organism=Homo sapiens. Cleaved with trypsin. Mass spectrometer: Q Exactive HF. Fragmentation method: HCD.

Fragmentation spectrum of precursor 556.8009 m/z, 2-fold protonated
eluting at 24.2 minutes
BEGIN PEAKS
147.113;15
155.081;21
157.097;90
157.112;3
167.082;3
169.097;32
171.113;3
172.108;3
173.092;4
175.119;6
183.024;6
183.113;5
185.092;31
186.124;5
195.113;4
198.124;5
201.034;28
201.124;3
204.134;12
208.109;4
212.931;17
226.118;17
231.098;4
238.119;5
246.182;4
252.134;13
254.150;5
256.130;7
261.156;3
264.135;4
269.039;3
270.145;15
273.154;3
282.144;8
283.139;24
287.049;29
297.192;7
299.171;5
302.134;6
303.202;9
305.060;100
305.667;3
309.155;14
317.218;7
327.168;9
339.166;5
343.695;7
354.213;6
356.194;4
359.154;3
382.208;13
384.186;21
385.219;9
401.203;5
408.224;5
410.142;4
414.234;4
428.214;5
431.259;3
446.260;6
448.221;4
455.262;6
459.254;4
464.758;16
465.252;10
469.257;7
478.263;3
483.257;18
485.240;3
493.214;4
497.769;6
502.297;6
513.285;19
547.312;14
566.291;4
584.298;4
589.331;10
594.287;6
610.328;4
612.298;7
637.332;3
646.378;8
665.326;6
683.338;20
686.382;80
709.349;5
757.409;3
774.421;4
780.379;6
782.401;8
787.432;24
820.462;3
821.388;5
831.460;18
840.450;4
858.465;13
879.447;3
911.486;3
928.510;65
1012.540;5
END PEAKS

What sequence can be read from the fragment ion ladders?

Neutral mass 1111.587 Da (precursor m/z 556.8009, 2+).

Stepping through the y ions from the C-terminus, beginning from water plus a proton (19.018):
y1 147.113: +128.095 = K
y2 246.182: +99.069 = V
y3 317.218: +71.036 = A
y4 446.260: +129.042 = E
y5 547.312: +101.052 = T
y6 646.378: +99.066 = V
y8 831.460: +185.082 = perhaps A + N, or G + Q (order unknown)
y9 928.510: +97.050 = P
What is left from the last y ion to MH+: 184.08 = perhaps P + S (order unknown)

b ladder as read from the N-terminus, with a proton (1.007) as the base:
b2 185.092: +184.085 = perhaps P + S (order unknown)
b3 282.144: +97.052 = P
b4 339.166: +57.022 = G
b6 566.291: +227.125 = perhaps A + R, or L/I + N, or Q + V (order unknown)

Between the cleavages of b 339.166 and y 646.378, by the precursor mass: 128.06 = Q

Result: <184.085>PGQVTEAVK, incomplete where a mass is shown.

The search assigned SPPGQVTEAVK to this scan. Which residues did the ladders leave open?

184.085 = SP (calculated 184.085)
Its calculated mass is 1111.587 Da, and the precursor gives 1111.587.

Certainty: 99%
Ions assigned:
- 147.11: y1
- 157.10: a2
- 167.08: b2-H2O
- 185.09: b2
- 246.18: y2
- 252.13: int. PPG
- 254.15: a3
- 264.14: b3-H2O
- 282.14: b3
- 283.14: int. PGQ
- 302.13: int. TEA
- 317.22: y3
- 339.17: b4
- 382.21: int. PGQV
- 401.20: int. VTEA
- 446.26: y4
- 464.76: y9^2
- 483.26: int. PGQVT
- 513.29: y10^2
- 547.31: y5
- 566.29: b6
- 612.30: int. PGQVTE
- 646.38: y6
- 757.41: y7-NH3
- 831.46: y8
- 911.49: y9-NH3
- 928.51: y9